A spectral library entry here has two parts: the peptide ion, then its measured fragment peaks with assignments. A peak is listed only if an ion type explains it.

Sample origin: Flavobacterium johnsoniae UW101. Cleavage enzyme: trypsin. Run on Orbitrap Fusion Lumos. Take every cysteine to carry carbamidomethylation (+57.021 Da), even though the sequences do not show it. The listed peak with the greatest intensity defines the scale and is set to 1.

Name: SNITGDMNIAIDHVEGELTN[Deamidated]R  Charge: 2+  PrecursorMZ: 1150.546
m/z 175.119 (I=0.28) <y1>; m/z 202.082 (I=0.84) <b2>; m/z 274.104 (I=0.09) <int(TGD)>; m/z 290.146 (I=0.34) <y2>; m/z 315.166 (I=0.23) <b3>;
m/z 387.189 (I=0.15) <int(ITGD)>; m/z 391.194 (I=0.11) <y3>; m/z 416.216 (I=0.11) <b4>; m/z 504.279 (I=0.18) <y4>; m/z 570.253 (I=0.10) <b6-H2O>;
m/z 588.266 (I=0.13) <b6>; m/z 690.343 (I=0.40) <y6>; m/z 819.390 (I=0.30) <y7>; m/z 834.382 (I=0.16) <b16++>; m/z 847.912 (I=0.11) <y15-H2O++>;
m/z 918.453 (I=0.34) <y8>; m/z 946.423 (I=0.09) <b9>; m/z 1055.516 (I=0.92) <y9>; m/z 1170.542 (I=0.84) <y10>; m/z 1283.623 (I=0.34) <y11>;
m/z 1336.658 (I=0.15) <y12-H2O>; m/z 1354.664 (I=1.00) <y12>; m/z 1382.638 (I=0.14) <b13>; m/z 1467.736 (I=0.20) <y13>; m/z 1563.797 (I=0.14) <y14-H2O>;
m/z 1581.791 (I=0.21) <y14>; m/z 1582.789 (I=0.22) <y14 13C>; m/z 1667.763 (I=0.13) <b16>; m/z 1712.842 (I=0.12) <y15>; m/z 1884.893 (I=0.13) <y17>;
m/z 1985.919 (I=0.13) <y18>
Probability correct: 99%